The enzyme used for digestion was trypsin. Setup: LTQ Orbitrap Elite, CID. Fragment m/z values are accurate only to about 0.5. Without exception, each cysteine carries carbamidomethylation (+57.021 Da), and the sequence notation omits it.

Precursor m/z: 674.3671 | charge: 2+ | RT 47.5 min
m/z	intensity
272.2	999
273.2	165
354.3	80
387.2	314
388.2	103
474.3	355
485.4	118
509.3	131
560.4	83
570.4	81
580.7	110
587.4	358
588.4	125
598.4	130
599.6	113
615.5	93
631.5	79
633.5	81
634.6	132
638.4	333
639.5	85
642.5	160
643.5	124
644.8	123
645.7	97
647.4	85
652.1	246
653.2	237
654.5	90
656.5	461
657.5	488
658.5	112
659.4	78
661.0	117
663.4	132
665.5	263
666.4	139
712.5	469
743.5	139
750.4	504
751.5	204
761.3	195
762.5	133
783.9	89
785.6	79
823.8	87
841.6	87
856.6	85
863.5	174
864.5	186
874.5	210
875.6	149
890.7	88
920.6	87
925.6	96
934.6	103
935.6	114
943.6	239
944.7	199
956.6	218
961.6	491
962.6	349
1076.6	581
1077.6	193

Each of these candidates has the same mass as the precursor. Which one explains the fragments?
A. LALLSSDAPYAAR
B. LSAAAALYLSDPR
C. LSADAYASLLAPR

Option B. Count the b and y ions that match: 0 for A, 13 for B and 6 for C.

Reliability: 99%
Explained peaks: 272.2 (y2 or b3), 387.2 (y3), 388.2 (y3 13C), 474.3 (y4), 485.4 (b6), 587.4 (y5), 588.4 (y5 13C), 598.4 (b7), 665.5 (precursor-H2O 2+), 743.5 (b8-H2O), 750.4 (y6), 751.5 (y6 13C), 856.6 (b9-H2O), 863.5 (y7), 874.5 (b9), 875.6 (b9 13C), 934.6 (y8), 943.6 (b10-H2O), 961.6 (b10), 962.6 (b10 13C), 1076.6 (y10), 1077.6 (y10 13C)